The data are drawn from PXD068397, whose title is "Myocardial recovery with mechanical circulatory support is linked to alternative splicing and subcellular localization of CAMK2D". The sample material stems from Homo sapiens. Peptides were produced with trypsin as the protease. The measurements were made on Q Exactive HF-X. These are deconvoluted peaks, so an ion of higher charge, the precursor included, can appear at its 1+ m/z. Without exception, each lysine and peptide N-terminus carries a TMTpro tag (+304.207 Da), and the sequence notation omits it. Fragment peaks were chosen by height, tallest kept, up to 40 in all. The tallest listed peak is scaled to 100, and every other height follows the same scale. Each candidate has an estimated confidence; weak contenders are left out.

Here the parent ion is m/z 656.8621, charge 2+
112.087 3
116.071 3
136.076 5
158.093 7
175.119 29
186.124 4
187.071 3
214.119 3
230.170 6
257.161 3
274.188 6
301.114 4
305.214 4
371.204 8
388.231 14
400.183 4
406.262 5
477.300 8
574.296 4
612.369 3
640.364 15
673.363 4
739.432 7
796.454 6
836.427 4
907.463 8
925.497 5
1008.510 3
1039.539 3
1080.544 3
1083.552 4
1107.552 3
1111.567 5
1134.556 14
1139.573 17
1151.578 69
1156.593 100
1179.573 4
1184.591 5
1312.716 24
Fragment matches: y1 +R 175.119, y2 +V 274.188, y3 +N 388.231, y5 +GE 574.296, y6 +V 673.363, y7 +Y 836.427, y8 +A 907.463, b1 +T 406.262, b2 +A 477.300, b3 +Y 640.364, b4 +V 739.432, b5 +G 796.454, b6 +E 925.497, b7 +N 1039.539, y1-NH3 158.093, y2-NH3 257.161, y3-NH3 371.204, a3 612.369, p 1312.716, int GEN 301.114, int VGEN 400.183, Imm-R-NH3 112.087, Imm-Y 136.076, cleaved tag 305.214
Ranking:
  TAYVGENVR - very strong
Mass error: -0.8 ppm
Share of listed intensity explained: 42%
Backbone bonds with an ion: 8 of 8
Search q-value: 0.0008
Organism: Homo sapiens
Measured neutral mass: 1311.710 Da